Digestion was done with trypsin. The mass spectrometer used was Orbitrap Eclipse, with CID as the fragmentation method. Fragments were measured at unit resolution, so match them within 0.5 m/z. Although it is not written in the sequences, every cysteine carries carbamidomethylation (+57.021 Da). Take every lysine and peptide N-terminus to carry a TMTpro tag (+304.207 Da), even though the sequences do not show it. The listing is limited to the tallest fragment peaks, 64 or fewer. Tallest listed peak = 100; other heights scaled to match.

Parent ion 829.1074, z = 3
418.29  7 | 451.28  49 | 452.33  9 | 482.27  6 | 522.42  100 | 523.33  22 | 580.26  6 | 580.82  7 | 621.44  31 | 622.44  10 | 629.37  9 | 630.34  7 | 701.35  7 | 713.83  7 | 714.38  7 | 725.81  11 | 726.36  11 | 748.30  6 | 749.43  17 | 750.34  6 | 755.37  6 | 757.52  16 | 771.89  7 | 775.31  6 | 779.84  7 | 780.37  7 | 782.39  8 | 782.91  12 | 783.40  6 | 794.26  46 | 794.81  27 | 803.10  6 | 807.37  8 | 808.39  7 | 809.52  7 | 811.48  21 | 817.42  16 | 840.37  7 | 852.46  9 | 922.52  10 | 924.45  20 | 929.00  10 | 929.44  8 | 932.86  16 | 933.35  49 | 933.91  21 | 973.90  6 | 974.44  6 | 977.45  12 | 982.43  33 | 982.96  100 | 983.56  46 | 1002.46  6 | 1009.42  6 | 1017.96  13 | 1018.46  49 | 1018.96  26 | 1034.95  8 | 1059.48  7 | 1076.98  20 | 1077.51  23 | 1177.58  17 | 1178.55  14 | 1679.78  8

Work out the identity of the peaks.
451.28  y1
522.42  y2
621.44  y3
807.37  y4
922.52  y5
418.29  b1
749.43  b4
977.45  b6
1177.58  b8
725.81  b11++
782.39  b12++
933.35  b14++
982.96  b15++
1018.46  b16++
811.48  y12-H2O++
580.26  b8-H2O++
452.33  y1 isotope
523.33  y2 isotope
622.44  y3 isotope
750.34  b4 isotope
1178.55  b8 isotope

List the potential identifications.
LESDPMSLSGELDWVAK (99%)

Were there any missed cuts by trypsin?
Zero missed sites.

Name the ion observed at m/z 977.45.
m/z 977.45 is identified as b6, representing the first 6 residues (LESDPM), charge 1+.

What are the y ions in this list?
y1, y2, y3, y4 and y5.